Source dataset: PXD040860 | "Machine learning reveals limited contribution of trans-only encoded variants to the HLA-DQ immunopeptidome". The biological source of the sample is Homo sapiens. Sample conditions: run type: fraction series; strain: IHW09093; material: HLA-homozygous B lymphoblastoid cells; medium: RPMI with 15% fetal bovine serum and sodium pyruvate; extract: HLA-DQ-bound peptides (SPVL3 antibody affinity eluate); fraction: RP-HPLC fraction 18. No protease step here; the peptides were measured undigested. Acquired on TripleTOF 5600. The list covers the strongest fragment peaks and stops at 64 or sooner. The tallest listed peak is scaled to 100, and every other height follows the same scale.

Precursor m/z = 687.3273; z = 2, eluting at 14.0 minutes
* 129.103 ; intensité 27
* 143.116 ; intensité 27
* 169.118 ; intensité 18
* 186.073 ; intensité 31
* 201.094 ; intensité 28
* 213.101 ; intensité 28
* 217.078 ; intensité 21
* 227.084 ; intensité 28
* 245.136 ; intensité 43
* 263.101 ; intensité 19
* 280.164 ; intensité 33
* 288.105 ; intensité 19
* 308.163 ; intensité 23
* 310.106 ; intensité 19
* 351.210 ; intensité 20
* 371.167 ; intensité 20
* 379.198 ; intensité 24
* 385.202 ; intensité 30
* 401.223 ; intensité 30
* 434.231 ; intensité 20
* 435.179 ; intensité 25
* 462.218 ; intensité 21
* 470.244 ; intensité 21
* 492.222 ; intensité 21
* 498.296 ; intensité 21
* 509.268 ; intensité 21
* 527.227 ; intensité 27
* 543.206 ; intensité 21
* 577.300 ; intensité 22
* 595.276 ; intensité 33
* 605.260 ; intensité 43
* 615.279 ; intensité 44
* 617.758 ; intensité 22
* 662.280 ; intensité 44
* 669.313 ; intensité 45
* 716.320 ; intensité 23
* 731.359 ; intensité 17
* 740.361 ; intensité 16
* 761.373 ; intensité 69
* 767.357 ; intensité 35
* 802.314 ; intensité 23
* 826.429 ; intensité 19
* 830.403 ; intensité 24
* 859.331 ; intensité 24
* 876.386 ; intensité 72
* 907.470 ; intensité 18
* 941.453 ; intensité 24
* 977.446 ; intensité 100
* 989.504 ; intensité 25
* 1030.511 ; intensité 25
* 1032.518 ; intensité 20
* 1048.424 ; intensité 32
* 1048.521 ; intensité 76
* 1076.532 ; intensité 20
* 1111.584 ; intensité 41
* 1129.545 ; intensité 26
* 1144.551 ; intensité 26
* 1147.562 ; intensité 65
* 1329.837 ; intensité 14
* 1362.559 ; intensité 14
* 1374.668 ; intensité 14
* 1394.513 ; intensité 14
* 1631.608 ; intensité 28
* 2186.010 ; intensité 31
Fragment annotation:
- y5, 605.260
- y6 +G, 662.280
- y7 +V, 761.373
- y8 +D, 876.386
- y9 +T, 977.446
- y10 +A, 1048.521
- y11 +V, 1147.562
- y11-H2O, 1129.545
- b3-H2O, 308.163
- b4-H2O, 379.198
- b6-H2O, 595.276
Peptide candidates:
- EPVATDVGDDLKD: firm
PTMs: none
Molecular formula: C57H92N14O25
Calculated mass: 1372.6358 Da
Matched intensity: 31%
Bond coverage: 7 of 12
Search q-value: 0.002